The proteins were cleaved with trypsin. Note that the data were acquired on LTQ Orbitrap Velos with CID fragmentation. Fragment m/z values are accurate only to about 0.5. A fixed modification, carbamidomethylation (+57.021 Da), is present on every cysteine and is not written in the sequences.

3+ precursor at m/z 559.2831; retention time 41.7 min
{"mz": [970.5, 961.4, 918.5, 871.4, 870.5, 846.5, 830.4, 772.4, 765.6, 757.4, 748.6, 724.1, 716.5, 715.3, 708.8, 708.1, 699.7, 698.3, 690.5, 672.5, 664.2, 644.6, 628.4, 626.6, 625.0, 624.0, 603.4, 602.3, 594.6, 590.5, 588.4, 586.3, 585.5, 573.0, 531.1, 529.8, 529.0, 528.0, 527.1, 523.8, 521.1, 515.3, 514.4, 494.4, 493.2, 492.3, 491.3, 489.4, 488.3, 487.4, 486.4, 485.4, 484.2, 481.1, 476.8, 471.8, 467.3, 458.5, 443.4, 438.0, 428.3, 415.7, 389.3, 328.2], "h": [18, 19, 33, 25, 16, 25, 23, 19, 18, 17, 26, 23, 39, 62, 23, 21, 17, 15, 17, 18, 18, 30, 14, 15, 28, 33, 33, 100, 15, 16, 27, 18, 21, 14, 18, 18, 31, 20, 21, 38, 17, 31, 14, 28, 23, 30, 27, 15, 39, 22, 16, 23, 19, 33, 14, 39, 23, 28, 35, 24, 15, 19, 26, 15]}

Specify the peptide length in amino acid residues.
Residues: 14.

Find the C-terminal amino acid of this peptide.
K, that is, lysine.

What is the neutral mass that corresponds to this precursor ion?
By the relation M = (m/z − 1.00728) × 3, M is 1674.827 Da.

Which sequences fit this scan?
TKEVDEQMLNVQNK - 99%

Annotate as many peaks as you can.
389.3 -> y3, 488.3 -> y4, 602.3 -> y5, 715.3 -> y6, 846.5 -> y7, 724.1 -> y12(2+), 830.4 -> b7, 415.7 -> b7(2+), 961.4 -> b8, 481.1 -> b8(2+), 644.6 -> b11(2+), 765.6 -> b13(2+), 529.0 -> b9-18(2+), 489.4 -> y4+i, 603.4 -> y5+i

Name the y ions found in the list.
y3, y4, y5, y6, y7 and y12.

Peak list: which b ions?
b7, b8, b11 and b13.